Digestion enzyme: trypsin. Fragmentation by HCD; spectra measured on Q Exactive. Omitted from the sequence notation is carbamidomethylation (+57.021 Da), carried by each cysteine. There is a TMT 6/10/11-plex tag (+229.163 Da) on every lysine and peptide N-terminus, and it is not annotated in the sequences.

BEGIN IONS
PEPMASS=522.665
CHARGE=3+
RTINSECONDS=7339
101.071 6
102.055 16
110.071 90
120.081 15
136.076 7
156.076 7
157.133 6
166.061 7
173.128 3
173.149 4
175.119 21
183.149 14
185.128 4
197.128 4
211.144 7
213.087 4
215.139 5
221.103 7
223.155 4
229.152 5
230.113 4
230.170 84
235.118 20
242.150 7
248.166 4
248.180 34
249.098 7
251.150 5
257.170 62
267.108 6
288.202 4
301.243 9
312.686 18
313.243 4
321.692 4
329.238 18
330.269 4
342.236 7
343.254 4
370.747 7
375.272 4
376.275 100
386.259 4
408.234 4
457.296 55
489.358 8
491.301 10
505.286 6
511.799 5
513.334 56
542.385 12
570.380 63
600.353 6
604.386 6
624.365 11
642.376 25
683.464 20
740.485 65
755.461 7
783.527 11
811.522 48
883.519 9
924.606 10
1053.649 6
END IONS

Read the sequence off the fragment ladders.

Precursor (3+) at m/z 522.665: neutral mass 1564.973 Da.

y ladder, starting at 19.018 for water plus a proton, read from the C-terminus:
y1 376.275: +357.257 = K(+229.16)
y2 513.334: +137.059 = H
y3 642.376: +129.042 = E
y4 755.461: +113.085 = L/I
y 883.519: +128.058 = a gap consistent with Q, or A + G
From the last y ion up to MH+: 682.46 = residues not identified by this step

Stepping through the b ions from the N-terminus, beginning from a proton (1.007):
b1 329.238: +328.231 = V with the terminal +229.16
b2 457.296: +128.058 = Q
b3 570.380: +113.084 = L/I
b4 683.464: +113.084 = L/I
b5 740.485: +57.021 = G
b6 811.522: +71.037 = A
b7 924.606: +113.084 = L/I
b8 1053.649: +129.043 = E
What is left from the last b ion to MH+ less water: 494.32 = a gap consistent with H + K(+229.16)

The match is VQLLGALEHK (calculated mass 1564.971 Da). Note that the steps do not separate L from I.

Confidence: 99%
Ion assignments:
  376.275 y1
  513.334 y2
  257.170 y2^2+
  642.376 y3
  321.692 y3^2+
  755.461 y4
  883.519 y6
  329.238 b1
  457.296 b2
  570.380 b3
  683.464 b4
  740.485 b5
  811.522 b6
  924.606 b7
  1053.649 b8
  624.365 y3-18
  312.686 y3-18^2+
  301.243 a1
  542.385 a3
  783.527 a6
  157.133 internal AL-28
  185.128 internal AL
  242.150 internal QL
  249.098 internal EH-18
  267.108 internal EH
  101.071 imm(Q)
  102.055 imm(E)
  110.071 imm(H)
  230.170 cleaved tag